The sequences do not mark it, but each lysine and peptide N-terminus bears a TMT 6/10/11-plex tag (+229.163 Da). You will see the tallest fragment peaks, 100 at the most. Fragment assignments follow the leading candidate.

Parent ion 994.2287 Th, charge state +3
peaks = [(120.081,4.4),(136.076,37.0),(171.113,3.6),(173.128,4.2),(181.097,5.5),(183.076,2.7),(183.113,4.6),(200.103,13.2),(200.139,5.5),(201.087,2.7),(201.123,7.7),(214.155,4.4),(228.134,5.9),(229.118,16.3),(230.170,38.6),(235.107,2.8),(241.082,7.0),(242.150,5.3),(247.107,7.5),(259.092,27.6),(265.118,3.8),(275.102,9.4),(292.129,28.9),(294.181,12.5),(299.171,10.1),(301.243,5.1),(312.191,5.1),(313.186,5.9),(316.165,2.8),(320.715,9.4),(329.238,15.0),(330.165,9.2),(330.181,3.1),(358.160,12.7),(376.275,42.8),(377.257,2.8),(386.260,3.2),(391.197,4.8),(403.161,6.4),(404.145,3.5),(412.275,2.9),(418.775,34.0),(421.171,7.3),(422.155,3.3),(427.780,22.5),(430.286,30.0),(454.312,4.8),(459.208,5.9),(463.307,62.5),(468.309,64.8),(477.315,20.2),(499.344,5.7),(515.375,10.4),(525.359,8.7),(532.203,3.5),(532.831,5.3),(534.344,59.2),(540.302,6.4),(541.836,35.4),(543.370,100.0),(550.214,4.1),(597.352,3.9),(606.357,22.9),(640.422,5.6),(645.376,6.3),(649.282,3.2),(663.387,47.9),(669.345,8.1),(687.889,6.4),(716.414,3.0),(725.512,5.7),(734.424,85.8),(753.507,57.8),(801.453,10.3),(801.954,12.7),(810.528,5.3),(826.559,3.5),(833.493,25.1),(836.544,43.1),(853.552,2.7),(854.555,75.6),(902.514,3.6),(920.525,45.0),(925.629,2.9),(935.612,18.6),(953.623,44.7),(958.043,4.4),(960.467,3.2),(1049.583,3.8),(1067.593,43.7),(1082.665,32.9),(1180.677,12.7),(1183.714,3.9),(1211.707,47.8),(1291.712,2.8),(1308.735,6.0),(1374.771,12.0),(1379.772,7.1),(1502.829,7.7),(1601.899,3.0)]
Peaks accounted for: 376.275 (y1 +K) | 463.307 (y2 +S) | 534.344 (y3 +A) | 663.387 (y4 +E) | 734.424 (y5 +A) | 833.493 (y6 +V) | 920.525 (y7 +S) | 1067.593 (y8 +F) | 1180.677 (y9 +L) | 1308.735 (y10 +Q) | 1379.772 (y11 +A) | 329.238 (b1 +V) | 430.286 (b2 +T) | 543.370 (b3 +L) | 640.422 (b4 +P) | 753.507 (b5 +L) | 854.555 (b6 +T) | 953.623 (b7 +V) | 1082.665 (b8 +E) | 1211.707 (b9 +E) | 1374.771 (b10 +Y) | 1502.829 (b11 +Q) | 1601.899 (b12 +V) | 645.376 (y4-H2O) | 716.414 (y5-H2O) | 902.514 (y7-H2O) | 1049.583 (y8-H2O) | 1291.712 (y10-NH3) | 412.275 (b2-H2O) | 525.359 (b3-H2O) | 836.544 (b6-H2O) | 935.612 (b7-H2O) | 301.243 (a1) | 515.375 (a3) | 725.512 (a5) | 826.559 (a6) | 925.629 (a7) | 1183.714 (a9) | 171.113 (VA internal) | 173.128 (TV-CO internal) | 183.076 (AE-H2O internal) | 183.113 (TV-H2O internal) | 200.103 (AQ internal) | 200.139 (QV-CO internal) | 201.087 (AE internal) | 201.123 (TV internal) | 214.155 (QL-CO internal) | 228.134 (QV internal) | 229.118 (VE internal) | 235.107 (FS internal) | 241.082 (EE-H2O internal) | 242.150 (QL internal) | 259.092 (EE internal) | 292.129 (YQ internal) | 294.181 (TLP-H2O internal) | 299.171 (QVA internal) | 312.191 (TLP internal) | 313.186 (AQL internal) | 330.165 (TVE internal) | 358.160 (VEE internal) | 391.197 (YQV internal) | 403.161 (EYQ-H2O internal) | 404.145 (EEY-H2O internal) | 421.171 (EYQ internal) | 422.155 (EEY internal) | 459.208 (TVEE internal) | 540.302 (PLTVE internal) | 550.214 (EEYQ internal) | 669.345 (PLTVEE internal) | 120.081 (imm. F) | 136.076 (imm. Y) | 230.170 (cleaved tag)
Peptide candidates:
* VTLPLTVEEYQVAQLFSVAEASK: confident
Modifications: only the fixed ones
Formula: C131[13C]8H224N28[15N]2O41
Precursor mass error: +2.3 ppm
Intensity explained: 81%
Backbone bonds with an ion: 22 of 22
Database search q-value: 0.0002
Precursor neutral mass: 2979.664 Da
Order not fixed by the main ion series: none

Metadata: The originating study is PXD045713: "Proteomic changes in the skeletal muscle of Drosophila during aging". The sample originates from Drosophila melanogaster. Experimental condition: run type: fraction series; strain: w1118; material: thorax (skeletal muscle), male; mixed conditions: age 1 week and 8 weeks; fraction: 1. Peptides were generated by digestion with trypsin. Data were collected with HCD fragmentation on Orbitrap Fusion.